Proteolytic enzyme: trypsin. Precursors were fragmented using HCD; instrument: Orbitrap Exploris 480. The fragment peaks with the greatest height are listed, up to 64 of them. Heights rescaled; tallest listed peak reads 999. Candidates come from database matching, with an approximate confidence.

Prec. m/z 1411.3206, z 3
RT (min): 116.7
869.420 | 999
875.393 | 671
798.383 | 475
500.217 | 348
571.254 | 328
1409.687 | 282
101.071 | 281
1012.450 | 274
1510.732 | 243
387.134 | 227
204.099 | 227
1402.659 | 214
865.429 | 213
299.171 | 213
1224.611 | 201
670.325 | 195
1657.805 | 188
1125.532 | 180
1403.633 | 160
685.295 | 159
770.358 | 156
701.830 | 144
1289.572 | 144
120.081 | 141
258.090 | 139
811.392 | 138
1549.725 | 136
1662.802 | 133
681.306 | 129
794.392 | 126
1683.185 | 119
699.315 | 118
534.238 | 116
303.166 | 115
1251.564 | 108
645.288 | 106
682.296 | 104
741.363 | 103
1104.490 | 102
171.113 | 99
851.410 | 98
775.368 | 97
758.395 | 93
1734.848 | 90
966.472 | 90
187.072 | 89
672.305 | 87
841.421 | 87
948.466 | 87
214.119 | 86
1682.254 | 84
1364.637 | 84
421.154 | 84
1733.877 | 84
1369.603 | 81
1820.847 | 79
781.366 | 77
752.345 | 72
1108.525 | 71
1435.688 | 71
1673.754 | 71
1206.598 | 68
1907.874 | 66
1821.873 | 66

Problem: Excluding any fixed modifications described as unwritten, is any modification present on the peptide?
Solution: Yes. Mods: carbamidomethylation on C5, carbamidomethylation on C10, carbamidomethylation on C17, deamidation on N31 and oxidation on M34.

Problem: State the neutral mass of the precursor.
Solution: Neutral mass: 4230.940 Da; formula: (m/z − 1.00728) × 3.

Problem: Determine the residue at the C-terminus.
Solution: Alanine (A).

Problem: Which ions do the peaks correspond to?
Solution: 204.099: y2 | 303.166: y3 | 875.393: y9 | 1012.450: y10 | 1125.532: y11 | 1224.611: y12 | 1409.687: y14 | 1510.732: y15 | 1657.805: y16 | 1820.847: y17 | 1907.874: y18 | 1682.254: y30^2+ | 171.113: b2 | 299.171: b3 | 685.295: b6 | 798.383: b7 | 869.420: b8 | 966.472: b9 | 1289.572: b11 | 1402.659: b12 | 1549.725: b13 | 1662.802: b14 | 187.072: y2-NH3 | 811.392: y9-CH4SO | 1108.525: y11-NH3 | 1673.754: y30-NH3^2+ | 781.366: b7-NH3 | 851.410: b8-H2O | 948.466: b9-H2O | 841.421: a8 | 214.119: VN internal | 258.090: PC(cam) internal | 387.134: PC(cam)E internal | 421.154: PC(cam)Y internal | 500.217: PC(cam)EI internal | 534.238: PC(cam)YL internal | 571.254: PC(cam)EIA internal | 681.306: PC(cam)YLF internal | 794.392: PC(cam)YLFL internal | 101.071: imm(Q) | 120.081: imm(F)

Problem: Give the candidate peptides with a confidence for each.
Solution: VAQPC(cam)EIAPC(cam)YLFLATC(cam)QDSSYFTGQVLHPN(deam)GGM(ox)VVNA
Reliability: 0.85
Lower-ranked matches: VAQPC(cam)EIAPC(cam)YLFLATC(cam)QDSSYFTGQVLHP(ox)N(deam)GGMVVNA (confidence 0.10)
The fragments leave the site open.

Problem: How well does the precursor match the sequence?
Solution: The calculated m/z comes out at 1411.3126, for an error of +5.7 ppm.

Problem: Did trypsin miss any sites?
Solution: No site was missed.